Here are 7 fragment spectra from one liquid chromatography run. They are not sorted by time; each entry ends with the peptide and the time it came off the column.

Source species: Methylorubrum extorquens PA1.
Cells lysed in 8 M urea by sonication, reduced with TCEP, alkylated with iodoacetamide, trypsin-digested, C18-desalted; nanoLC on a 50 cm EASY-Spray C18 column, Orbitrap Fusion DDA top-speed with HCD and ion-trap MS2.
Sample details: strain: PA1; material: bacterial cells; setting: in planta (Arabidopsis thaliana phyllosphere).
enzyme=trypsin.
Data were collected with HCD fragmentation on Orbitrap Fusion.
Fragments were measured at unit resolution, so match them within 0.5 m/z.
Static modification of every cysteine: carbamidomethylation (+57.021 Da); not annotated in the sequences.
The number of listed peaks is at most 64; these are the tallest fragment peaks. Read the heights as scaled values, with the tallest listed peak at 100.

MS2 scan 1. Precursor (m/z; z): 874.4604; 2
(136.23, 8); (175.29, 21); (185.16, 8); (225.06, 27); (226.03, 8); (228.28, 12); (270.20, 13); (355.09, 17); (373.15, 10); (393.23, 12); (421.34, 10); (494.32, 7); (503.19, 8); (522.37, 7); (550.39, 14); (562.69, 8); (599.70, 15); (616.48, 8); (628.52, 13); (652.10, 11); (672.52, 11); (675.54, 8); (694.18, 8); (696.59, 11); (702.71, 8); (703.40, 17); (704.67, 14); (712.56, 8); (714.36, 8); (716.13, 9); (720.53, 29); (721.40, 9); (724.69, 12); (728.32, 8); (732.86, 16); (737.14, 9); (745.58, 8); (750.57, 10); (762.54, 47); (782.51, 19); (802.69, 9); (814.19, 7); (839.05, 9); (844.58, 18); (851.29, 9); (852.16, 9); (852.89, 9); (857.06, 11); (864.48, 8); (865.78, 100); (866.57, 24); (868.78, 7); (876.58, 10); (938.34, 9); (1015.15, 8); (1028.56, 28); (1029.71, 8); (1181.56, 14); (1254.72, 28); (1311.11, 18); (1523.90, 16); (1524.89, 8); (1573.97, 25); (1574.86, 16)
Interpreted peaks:
mz,ion
175.29,y1 +R
720.53,y5
732.86,y11²⁺
782.51,y12²⁺ +V
839.05,y13²⁺ +L
185.16,b2 +AL
421.34,b4 +VH
550.39,b5 +E
750.57,b7 +SI
1028.56,b9 +YD
1573.97,b13
703.40,y5-NH3
522.37,a5
865.78,prec-H2O²⁺
136.23,imm(Y)
721.40,y5 iso1
1029.71,b9 iso1
1574.86,b13 iso1
Assignment: ALVHESIYDRFIER
Est. probability: 99%
tR = 52.2 min

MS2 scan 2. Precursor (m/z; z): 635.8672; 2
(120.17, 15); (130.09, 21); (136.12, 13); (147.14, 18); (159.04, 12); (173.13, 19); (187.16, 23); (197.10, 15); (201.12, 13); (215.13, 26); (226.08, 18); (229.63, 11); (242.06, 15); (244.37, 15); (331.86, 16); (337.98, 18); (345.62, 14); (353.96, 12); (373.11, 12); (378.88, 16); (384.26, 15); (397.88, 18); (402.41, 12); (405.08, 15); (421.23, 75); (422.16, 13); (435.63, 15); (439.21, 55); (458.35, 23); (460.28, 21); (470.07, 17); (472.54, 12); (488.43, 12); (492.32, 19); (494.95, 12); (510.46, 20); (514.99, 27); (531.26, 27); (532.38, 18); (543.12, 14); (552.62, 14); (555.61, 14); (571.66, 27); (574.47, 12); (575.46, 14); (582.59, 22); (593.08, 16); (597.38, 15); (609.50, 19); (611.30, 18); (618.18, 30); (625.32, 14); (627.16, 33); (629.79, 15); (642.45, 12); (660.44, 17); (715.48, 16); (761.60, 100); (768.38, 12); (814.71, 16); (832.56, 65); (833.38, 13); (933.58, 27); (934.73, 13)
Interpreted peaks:
mz,ion
147.14,y1 +K
373.11,y3 +LI
460.28,y4 +S
531.26,y5 +A
660.44,y6 +E
761.60,y7 +T
832.56,y8 +A
933.58,y9 +T
439.21,b4
510.46,b5 +A
611.30,b6 +T
130.09,y1-NH3
421.23,b4-H2O
492.32,b5-H2O
197.10,a2
627.16,prec-H2O²⁺
833.38,y8 iso1
934.73,y9 iso1
Assignment: (-17.03)-QILTATEASLIK
Est. probability: 99%
tR = 88.7 min

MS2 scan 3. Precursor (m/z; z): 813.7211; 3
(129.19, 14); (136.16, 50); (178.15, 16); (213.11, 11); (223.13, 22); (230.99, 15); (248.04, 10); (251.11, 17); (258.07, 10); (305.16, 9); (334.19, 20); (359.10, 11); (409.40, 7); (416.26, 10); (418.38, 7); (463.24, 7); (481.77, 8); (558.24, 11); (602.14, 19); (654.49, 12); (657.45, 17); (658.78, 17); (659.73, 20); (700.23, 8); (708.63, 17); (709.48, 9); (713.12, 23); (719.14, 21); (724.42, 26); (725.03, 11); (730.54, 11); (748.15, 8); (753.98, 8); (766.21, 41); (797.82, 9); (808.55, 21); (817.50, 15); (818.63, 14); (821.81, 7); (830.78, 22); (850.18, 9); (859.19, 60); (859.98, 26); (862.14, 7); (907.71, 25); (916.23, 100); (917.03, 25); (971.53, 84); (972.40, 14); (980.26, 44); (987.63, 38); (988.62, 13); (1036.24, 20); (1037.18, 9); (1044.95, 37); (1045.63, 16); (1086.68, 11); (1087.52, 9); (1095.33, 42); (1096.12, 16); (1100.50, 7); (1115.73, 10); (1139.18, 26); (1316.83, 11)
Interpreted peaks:
mz,ion
248.04,y2 +TK
305.16,y3 +G
418.38,y4 +L
657.45,y7 +PAA
817.50,y8 +C
409.40,y8²⁺
987.63,y10 +GI
1115.73,y11 +K
558.24,y11²⁺
602.14,y12²⁺ +S
1316.83,y13 +N
658.78,y13²⁺
708.63,y14²⁺ +V
766.21,y15²⁺ +D
830.78,y16²⁺ +E
859.19,y17²⁺ +G
916.23,y18²⁺ +N
980.26,y19²⁺ +Q
1044.95,y20²⁺ +E
1095.33,y21²⁺ +T
730.54,y21³⁺
251.11,b2 +YS
129.19,y1-H2O
334.19,b3-H2O
463.24,b4-H2O
223.13,a2
136.16,imm(Y)
988.62,y10 iso1
Assignment: YSTEQNGEDVNSKGICPAALGTK
Est. probability: 99%
tR = 41.4 min

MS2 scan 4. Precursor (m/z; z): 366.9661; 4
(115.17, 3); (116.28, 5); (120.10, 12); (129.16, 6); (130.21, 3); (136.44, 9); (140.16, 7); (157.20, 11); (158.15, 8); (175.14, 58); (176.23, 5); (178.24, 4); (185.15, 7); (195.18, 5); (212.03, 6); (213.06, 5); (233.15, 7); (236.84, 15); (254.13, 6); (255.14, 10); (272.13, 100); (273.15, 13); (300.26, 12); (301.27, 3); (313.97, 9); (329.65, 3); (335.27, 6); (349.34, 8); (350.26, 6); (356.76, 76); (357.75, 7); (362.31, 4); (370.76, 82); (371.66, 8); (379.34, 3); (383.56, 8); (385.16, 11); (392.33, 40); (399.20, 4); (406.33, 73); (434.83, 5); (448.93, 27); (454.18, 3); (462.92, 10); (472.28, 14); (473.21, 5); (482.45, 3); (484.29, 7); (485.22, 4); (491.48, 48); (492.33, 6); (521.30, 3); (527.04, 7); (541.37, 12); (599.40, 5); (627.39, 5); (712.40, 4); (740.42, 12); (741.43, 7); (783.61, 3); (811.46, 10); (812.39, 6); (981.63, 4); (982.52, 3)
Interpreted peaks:
mz,ion
175.14,y1 +R
272.13,y2 +P
385.16,y3 +I
484.29,y4 +V
541.37,y5 +G
185.15,b2 +IA
300.26,b3 +D
740.42,b6 +RFH
370.76,b6²⁺
811.46,b7 +A
406.33,b7²⁺
462.92,b8²⁺ +I
981.63,b9 +G
491.48,b9²⁺
255.14,y2-NH3
157.20,a2
120.10,imm(F)
741.43,b6 iso1
812.39,b7 iso1
Assignment: IADRFHAIGVIPR
Est. probability: 99%
tR = 43.8 min

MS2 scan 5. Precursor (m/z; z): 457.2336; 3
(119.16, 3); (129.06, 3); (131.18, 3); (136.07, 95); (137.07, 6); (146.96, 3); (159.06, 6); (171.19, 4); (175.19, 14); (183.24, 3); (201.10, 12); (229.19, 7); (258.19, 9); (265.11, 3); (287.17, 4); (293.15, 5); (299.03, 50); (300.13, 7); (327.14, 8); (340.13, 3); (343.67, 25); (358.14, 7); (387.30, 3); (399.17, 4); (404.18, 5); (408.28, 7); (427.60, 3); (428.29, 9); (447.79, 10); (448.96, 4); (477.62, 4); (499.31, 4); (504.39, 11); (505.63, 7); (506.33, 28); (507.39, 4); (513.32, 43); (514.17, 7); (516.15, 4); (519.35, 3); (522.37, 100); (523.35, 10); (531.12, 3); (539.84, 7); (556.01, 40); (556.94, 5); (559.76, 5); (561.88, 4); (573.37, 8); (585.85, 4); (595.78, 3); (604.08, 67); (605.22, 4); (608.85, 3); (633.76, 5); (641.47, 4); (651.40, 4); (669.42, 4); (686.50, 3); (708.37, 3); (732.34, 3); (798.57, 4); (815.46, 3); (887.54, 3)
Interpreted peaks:
mz,ion
175.19,y1 +R
573.37,y6
287.17,y6²⁺
686.50,y7 +L
343.67,y7²⁺
815.46,y8 +E
408.28,y8²⁺
522.37,y10²⁺ +EV
604.08,y11²⁺ +Y
327.14,b2 +YY
513.32,y10-H2O²⁺
299.03,a2
136.07,imm(Y)
Assignment: YYEVELGAGGRR
Est. probability: 99%
tR = 34.9 min

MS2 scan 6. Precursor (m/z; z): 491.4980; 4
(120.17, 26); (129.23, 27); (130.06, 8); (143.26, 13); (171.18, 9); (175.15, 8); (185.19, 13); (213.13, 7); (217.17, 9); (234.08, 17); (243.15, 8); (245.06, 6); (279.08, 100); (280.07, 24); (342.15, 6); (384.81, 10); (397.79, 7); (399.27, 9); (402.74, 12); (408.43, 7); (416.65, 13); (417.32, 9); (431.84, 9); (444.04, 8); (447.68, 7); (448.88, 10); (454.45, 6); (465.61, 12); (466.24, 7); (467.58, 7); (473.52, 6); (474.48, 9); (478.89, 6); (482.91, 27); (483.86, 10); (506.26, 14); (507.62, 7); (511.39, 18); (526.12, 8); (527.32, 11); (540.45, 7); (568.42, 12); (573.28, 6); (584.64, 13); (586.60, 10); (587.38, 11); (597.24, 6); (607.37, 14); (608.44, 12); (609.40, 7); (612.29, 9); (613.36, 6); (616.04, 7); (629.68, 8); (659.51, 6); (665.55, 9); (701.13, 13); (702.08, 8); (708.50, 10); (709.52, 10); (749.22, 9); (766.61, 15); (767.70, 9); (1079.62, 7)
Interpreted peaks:
mz,ion
175.15,y1 +R
506.26,y4 +TTE
607.37,y5 +T
708.50,y6 +T
482.91,y9²⁺ +AGK
1079.62,y10 +D
540.45,y10²⁺
665.55,y12²⁺ +HI
444.04,y12³⁺
701.13,y13²⁺ +A
766.61,y14²⁺ +M
511.39,y14³⁺
245.06,b2-NH3
234.08,a2
120.17,imm(F)
Assignment: NFGIMAHIDAGKTTTTER
Est. probability: 99%
tR = 42.4 min

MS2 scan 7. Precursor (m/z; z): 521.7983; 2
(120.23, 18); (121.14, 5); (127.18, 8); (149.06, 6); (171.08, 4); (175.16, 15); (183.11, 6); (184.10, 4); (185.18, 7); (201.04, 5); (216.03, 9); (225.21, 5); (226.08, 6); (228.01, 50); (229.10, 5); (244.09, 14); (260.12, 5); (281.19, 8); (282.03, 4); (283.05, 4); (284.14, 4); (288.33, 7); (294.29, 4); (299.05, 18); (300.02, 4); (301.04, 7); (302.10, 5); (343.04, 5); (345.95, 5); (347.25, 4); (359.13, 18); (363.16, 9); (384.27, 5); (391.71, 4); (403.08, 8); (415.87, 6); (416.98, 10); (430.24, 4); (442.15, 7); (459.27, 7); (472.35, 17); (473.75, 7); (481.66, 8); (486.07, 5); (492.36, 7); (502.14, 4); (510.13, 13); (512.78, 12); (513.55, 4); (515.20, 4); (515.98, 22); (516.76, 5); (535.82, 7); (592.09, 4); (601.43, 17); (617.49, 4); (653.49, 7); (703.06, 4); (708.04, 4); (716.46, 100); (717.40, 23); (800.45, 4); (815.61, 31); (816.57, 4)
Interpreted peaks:
mz,ion
175.16,y1 +R
288.33,y2 +L
472.35,y4 +IA
601.43,y5 +E
716.46,y6 +D
815.61,y7 +V
228.01,b3 +GGL
359.13,y3 or y6²⁺
512.78,prec-H2O²⁺
717.40,y6 iso1
816.57,y7 iso1
Assignment: GGLVDEIALR
Est. probability: 99%
tR = 62.9 min